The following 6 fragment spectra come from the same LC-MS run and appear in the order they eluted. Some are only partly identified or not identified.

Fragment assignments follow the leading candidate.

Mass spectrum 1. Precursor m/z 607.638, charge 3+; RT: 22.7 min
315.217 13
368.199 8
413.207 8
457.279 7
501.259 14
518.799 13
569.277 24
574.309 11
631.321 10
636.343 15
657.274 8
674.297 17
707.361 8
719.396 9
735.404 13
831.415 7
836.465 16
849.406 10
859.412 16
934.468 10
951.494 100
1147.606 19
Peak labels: 413.207 = b4+, 574.309 = y10++, 631.321 = y11++, 636.343 = y5+, 657.274 = b6-NH3+, 674.297 = b6+, 735.404 = y6+, 836.465 = y7+, 934.468 = y8-NH3+, 951.494 = y8+, 1147.606 = y10+
Candidate: NQVAM(+15.99)NPVN(+0.98)TVFDAKR [0.90]
Chemical formula: C77H125N23O26S; Matched intensity: 64%; Bond coverage: 7 of 15

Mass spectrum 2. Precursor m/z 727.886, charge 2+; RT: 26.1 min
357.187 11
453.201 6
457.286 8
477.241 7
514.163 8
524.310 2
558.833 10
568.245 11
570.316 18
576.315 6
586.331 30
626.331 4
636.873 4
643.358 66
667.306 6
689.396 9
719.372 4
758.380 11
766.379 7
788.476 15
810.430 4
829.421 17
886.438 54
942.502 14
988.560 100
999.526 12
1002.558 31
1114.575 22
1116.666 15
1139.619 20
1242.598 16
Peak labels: 453.201 = b4+, 477.241 = y5+, 568.245 = b5+, 570.316 = y11++, 576.315 = y6+, 667.306 = b6+, 689.396 = y7+, 719.372 = prec-NH3++, 766.379 = b7+, 788.476 = y8+, 1002.558 = y10+, 1139.619 = y11+
Candidate: S(+27.99)TVHDVVLVGGSTR [0.40]; else ST(+27.99)VHDVVLVGGSTR [0.25]; else (+27.99)-STVHDVVLVGGSTR [0.20]; else other [0.15]
These differ only in where the modification sits.

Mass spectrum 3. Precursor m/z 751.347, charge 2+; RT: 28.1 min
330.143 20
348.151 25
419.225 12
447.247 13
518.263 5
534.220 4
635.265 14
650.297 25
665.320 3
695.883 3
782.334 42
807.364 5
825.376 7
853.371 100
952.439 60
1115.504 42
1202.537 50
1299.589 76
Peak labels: 518.263 = internal PSYVA, 534.220 = y4+, 635.265 = y5+, 650.297 = y11++, 782.334 = y6+, 853.371 = y7+, 952.439 = y8+, 1115.504 = y9+, 1202.537 = y10+, 1299.589 = y11+
Candidate: TTPSYVAFTDS(+27.99)ER [0.65]; else TTPSYVAFT(+27.99)DSER [0.20]; else other [0.15]
These differ only in where the modification sits.

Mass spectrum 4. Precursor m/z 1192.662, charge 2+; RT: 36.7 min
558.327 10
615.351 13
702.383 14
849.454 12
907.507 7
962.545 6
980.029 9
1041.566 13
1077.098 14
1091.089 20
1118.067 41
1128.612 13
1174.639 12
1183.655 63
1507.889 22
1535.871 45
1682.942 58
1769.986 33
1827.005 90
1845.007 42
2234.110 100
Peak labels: 558.327 = y6+, 615.351 = y7+, 702.383 = y8+, 849.454 = y9+, 907.507 = b8+, 962.545 = y10+, 980.029 = y19++, 1041.566 = b20++, 1091.089 = b21++, 1183.655 = prec-H2O++, 1507.889 = a14+, 1535.871 = b14+, 1682.942 = b15+, 1769.986 = b16+, 1827.005 = b17+, 1845.007 = y18+
Candidate: (+27.99)-VGLKNPNRPIASFIFSGPTGVGK [0.35]; else other [0.65]

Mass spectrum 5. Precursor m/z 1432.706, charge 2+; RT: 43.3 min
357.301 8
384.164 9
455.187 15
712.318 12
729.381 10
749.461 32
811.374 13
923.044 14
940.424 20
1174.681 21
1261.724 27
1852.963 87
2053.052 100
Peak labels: 455.187 = b5+, 712.318 = b7+, 749.461 = y7+, 811.374 = b8+, 940.424 = b9+, 1174.681 = y11+, 1261.724 = y12+, 1852.963 = y17+, 2053.052 = y19+
Candidate: APNGDAWVEAN(+0.98)GQQYSPSQIGAFILTK with an M+1 precursor [0.80]; else other [0.20]

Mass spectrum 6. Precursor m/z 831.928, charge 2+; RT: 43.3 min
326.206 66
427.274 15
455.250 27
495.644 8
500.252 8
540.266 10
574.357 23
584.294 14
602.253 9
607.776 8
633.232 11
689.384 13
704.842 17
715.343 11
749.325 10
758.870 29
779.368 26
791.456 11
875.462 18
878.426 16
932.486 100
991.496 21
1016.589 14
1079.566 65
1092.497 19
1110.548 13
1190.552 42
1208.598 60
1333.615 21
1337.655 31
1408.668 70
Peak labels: 326.206 = b3+, 455.250 = b4+, 574.357 = y5+, 584.294 = b5+, 689.384 = y6+, 704.842 = y12++, 758.870 = b13++, 875.462 = y7+, 932.486 = y8+, 1208.598 = y10+, 1408.668 = y12+
Candidate: (+27.99)-ILAEEFGWDKDLAK [0.90]
Chemical formula: C77H115N17O24; Matched intensity: 54%; Bond coverage: 9 of 13

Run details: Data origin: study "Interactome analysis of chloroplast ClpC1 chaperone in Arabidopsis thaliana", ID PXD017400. Sample source (organism): Arabidopsis thaliana. Enzyme: trypsin. The instrument was Q Exactive.